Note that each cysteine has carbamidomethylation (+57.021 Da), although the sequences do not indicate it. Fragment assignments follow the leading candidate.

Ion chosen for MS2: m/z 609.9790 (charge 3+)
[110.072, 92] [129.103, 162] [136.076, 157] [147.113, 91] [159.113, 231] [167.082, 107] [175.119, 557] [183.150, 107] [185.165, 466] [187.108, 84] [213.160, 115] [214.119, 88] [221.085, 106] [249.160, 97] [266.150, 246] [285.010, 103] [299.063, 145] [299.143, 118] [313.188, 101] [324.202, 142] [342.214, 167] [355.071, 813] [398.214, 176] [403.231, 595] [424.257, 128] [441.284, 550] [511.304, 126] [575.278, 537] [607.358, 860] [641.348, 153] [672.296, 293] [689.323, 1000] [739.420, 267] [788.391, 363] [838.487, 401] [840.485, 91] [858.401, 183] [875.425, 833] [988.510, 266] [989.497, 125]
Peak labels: 175.119 is y1 +R | 403.231 is y3 +LD | 575.278 is y5 +GD | 689.323 is y6 +N | 788.391 is y7 +V | 875.425 is y8 +S | 988.510 is y9 +L | 672.296 is y6-NH3 | 858.401 is y8-NH3 | 159.113 is int(SV-CO) | 185.165 is int(VL-CO) | 187.108 is int(SV) | 213.160 is int(VL) | 214.119 is int(NV) | 313.188 is int(NVV)
Best hit: [Carbamyl]-KNVVPCVLSVNGDLDR (fairly confident)
PTMs: carbamylation on the N-terminus
Elemental formula: C76H130N24O26S
Intensity explained: 51%
Bond coverage: 7 of 15
Protein's organism: Homo sapiens
Order taken from the database: K1-V7, G12-D13, L14-D15

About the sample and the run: Sample: Homo sapiens. Enzymatic digestion was performed using trypsin. The experiment used HCD for fragmentation.